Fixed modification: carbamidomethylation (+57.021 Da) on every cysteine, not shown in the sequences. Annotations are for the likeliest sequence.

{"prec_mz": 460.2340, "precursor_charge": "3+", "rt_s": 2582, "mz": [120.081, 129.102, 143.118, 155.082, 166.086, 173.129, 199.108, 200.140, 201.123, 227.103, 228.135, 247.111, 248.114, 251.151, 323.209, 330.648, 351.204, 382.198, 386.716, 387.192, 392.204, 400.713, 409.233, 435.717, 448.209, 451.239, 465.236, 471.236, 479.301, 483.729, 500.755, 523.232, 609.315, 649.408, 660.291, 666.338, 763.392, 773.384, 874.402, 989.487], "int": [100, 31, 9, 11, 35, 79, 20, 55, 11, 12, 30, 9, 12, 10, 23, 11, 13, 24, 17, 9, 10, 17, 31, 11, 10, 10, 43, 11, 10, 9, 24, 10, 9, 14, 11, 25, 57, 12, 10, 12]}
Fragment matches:
ion	m/z
y1	166.086
b2	228.135
b7++	400.713
b8++	465.236
b9++	500.755
b3-H2O	323.209
b7-NH3++	392.204
a2	200.140
immonium F	120.081
Call: NIIHGQHEAVNF - good, 90%
PTMs: none | Calculated mass: 1377.6789 Da | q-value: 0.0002 | Protein match: Methylmalonate-semialdehyde/malonate-semialdehyde dehydrogenase [acylating], mitochondrial (ALDH6A1, Q02252) | Protein positions: 236-247 | Observed mass: 1377.680 Da

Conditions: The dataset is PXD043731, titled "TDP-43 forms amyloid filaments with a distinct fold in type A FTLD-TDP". Taxon: Homo sapiens. Proteins were digested with chymotrypsin. The spectra come from Orbitrap Eclipse, and fragmentation was by HCD.